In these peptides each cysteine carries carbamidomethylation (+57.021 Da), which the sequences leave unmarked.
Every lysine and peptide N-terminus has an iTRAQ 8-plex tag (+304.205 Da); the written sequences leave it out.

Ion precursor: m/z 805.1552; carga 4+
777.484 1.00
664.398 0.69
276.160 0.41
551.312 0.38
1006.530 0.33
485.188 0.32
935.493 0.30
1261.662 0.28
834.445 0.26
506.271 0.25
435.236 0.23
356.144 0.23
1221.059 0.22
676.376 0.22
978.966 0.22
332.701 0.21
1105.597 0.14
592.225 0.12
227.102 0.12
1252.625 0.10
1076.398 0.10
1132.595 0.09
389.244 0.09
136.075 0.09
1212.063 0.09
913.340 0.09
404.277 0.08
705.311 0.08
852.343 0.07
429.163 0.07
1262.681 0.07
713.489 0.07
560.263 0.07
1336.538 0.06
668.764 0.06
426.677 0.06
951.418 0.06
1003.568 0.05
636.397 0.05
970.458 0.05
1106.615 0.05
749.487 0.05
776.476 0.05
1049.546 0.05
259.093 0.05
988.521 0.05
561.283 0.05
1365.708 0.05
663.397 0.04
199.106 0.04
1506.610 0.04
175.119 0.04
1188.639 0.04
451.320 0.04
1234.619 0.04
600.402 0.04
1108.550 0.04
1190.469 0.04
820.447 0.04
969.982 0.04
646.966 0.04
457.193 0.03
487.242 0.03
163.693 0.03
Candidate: VM(ox)LLPEEEPDTDYIM(ox)VATGTGIAPYR (firm)
Theoretical neutral mass: 3216.5877 Da
Explained intensity: 76%
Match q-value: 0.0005
Observed mass: 3216.592 Da
Residues whose order the peaks leave open: P5-E6, P9-Y13, G19-T20, G21-I22, P24-Y25
Peak labels:
| m/z | ion |
|---|---|
| 136.075 | immonium Y |
| 175.119 | y1 |
| 199.106 | internal PE-CO |
| 227.102 | internal PE |
| 259.093 | internal EE |
| 356.144 | internal PEE |
| 404.277 | b1 |
| 429.163 | internal PDTD |
| 435.236 | y3 |
| 485.188 | internal PEEE |
| 506.271 | y4 |
| 551.312 | b2 |
| 592.225 | internal PDTDY |
| 600.402 | b3-CH4SO |
| 636.397 | a3 |
| 664.398 | b3 |
| 676.376 | y6 |
| 705.311 | internal PDTDYI |
| 713.489 | b4-CH4SO |
| 749.487 | a4 |
| 777.484 | b4 |
| 834.445 | y8 |
| 935.493 | y9 |
| 970.458 | y18-NH3++ |
| 978.966 | y18++ |
| 988.521 | y10-H2O |
| 1003.568 | b6 |
| 1006.530 | y10 |
| 1105.597 | y11 |
| 1188.639 | y12-CH4SO |
| 1212.063 | y22-H2O++ |
| 1221.059 | y22++ |
| 1234.619 | y12-H2O |
| 1252.625 | y12 |
| 1261.662 | b8 |
| 1365.708 | y13 |

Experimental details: This one is from Phaeodactylum tricornutum. Recorded for this sample: material: cells. The protease here was trypsin. Source instrument: LTQ Orbitrap Velos.